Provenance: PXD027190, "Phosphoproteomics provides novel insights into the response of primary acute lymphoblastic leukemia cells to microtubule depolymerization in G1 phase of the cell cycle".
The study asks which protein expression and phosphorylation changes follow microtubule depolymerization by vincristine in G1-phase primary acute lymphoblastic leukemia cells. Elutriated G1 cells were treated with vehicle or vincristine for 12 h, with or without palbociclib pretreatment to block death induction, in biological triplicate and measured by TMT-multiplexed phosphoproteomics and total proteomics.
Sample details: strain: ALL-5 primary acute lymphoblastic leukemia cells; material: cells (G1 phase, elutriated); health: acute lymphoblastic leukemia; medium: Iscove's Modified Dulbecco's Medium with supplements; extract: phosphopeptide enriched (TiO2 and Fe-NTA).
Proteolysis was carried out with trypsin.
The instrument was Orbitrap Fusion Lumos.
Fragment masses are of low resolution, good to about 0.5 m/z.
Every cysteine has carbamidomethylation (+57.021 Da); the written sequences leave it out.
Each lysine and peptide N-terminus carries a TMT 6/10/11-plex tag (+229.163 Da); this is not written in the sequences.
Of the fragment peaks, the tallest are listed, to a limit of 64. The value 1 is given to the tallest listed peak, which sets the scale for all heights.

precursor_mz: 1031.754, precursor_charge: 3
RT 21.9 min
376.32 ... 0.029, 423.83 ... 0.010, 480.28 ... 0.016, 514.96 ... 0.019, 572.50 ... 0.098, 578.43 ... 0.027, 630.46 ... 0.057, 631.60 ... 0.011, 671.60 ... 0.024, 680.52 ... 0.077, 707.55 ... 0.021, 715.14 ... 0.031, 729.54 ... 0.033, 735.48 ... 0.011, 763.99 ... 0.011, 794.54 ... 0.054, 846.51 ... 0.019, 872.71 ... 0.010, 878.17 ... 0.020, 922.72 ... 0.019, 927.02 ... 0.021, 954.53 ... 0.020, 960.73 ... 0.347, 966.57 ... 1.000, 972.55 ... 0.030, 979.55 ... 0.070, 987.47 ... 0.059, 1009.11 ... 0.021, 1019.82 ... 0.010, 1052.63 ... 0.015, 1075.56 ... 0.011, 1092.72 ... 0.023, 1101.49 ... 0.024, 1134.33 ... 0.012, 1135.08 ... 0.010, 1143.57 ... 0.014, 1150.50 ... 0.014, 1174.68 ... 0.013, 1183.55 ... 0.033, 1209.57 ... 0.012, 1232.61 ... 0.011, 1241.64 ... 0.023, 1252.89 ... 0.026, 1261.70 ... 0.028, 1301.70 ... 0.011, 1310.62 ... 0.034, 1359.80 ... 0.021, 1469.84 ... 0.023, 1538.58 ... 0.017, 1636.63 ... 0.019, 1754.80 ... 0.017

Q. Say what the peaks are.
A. y1 +K (376.32), y3 +SD (578.43), y4 +E (707.55), y5 +S (794.54), y7 +GQ (979.55), y8 +L (1092.72), y11 +GCC (1469.84), y14²⁺ +TDS(ph) (927.02), b3 +ERD (630.46), b5 +SE (846.51), b8 +LS(ph)D (1241.64), b10²⁺ +TD (729.54), y14-H3PO4 (1754.80), y19-H3PO4²⁺ (1183.55), b8-H3PO4²⁺ (572.50), b10-H3PO4²⁺ (680.52), b15-H3PO4²⁺ (1009.11), b17-H3PO4²⁺ (1101.49), b21-H3PO4²⁺ (1310.62), b3+i (631.60)

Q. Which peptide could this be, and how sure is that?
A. ERDSELS(ph)DTDS(ph)GCCLGQSESDK
Est. probability: 0.90

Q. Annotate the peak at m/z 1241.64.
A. The ion b8 gives the peak at m/z 1241.64; it corresponds to the first 8 residues (ERDSELSD), charge 1+.

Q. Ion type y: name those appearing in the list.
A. y1, y3, y4, y5, y7, y8, y11 and y14.